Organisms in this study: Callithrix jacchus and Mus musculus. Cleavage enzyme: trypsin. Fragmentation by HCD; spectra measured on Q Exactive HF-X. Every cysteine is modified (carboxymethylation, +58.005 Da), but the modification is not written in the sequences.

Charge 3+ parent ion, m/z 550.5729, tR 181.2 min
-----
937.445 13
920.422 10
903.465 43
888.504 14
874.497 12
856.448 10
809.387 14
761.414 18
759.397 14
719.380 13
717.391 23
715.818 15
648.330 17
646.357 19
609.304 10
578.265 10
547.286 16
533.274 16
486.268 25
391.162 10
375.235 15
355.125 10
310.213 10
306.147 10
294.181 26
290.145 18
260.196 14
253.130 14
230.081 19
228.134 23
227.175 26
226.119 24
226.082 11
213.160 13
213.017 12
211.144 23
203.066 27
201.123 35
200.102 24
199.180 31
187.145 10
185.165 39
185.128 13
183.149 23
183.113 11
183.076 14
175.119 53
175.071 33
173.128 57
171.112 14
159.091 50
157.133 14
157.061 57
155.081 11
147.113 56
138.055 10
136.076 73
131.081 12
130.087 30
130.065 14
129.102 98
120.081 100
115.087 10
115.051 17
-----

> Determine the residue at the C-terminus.
It is lysine (K).

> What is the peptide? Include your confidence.
SDQNMHQAEEWFK
Probability: 99%

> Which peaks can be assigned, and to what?
120.08: immonium F | 129.10: y1-H2O | 130.09: y1-NH3 | 147.11: y1 | 159.09: immonium W | 175.07: a2 | 203.07: b2 | 294.18: y2 | 609.30: y4 | 715.82: y11-NH3(2+) | 809.39: y6 | 920.42: y7-NH3 | 937.45: y7

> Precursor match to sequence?
The error is +1.7 ppm, given a calculated m/z of 550.5719.